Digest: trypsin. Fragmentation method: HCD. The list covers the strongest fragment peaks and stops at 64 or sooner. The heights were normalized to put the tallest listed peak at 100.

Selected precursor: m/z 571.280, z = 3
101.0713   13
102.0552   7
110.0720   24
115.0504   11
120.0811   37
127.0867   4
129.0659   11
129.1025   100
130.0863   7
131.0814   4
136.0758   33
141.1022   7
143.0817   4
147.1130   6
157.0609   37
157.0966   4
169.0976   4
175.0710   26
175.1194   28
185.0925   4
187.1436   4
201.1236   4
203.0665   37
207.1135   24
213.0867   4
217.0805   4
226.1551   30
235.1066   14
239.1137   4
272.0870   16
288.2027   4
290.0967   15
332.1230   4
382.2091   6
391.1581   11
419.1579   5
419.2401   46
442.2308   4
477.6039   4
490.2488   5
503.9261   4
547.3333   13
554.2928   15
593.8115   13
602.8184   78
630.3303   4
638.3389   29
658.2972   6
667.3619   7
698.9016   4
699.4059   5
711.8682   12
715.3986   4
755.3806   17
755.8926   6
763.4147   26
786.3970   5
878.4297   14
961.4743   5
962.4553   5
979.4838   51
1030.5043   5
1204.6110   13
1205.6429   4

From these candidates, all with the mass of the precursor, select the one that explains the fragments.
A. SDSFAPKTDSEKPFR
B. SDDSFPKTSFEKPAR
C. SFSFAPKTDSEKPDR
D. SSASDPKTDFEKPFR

Option A. b and y ions with a match: 16 for A, 3 for B, 2 for C and 4 for D.

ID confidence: very high, 99%
Peak labels:
ion	m/z
imm. E	102.0552
imm. F	120.0811
AP-CO internal	141.1022
AP internal	169.0976
a(2)+	175.0710
y(1)+	175.1194
b(2)+	203.0665
SF-CO internal	207.1135
TD internal	217.0805
PK internal	226.1551
SF internal	235.1066
b(3)-H2O+	272.0870
b(3)+	290.0967
y(6)++	382.2091
b(4)-H2O+	419.1579
y(3)+	419.2401
PKTD internal	442.2308
y(8)++	490.2488
y(13)+++	503.9261
y(4)+	547.3333
y(9)++	554.2928
y(10)-H2O++	593.8115
y(10)++	602.8184
y(11)++	638.3389
y(12)++	711.8682
y(13)++	755.3806
y(6)+	763.4147
y(7)+	878.4297
y(8)-H2O+	961.4743
y(8)-NH3+	962.4553
y(8)+	979.4838
y(10)+	1204.6110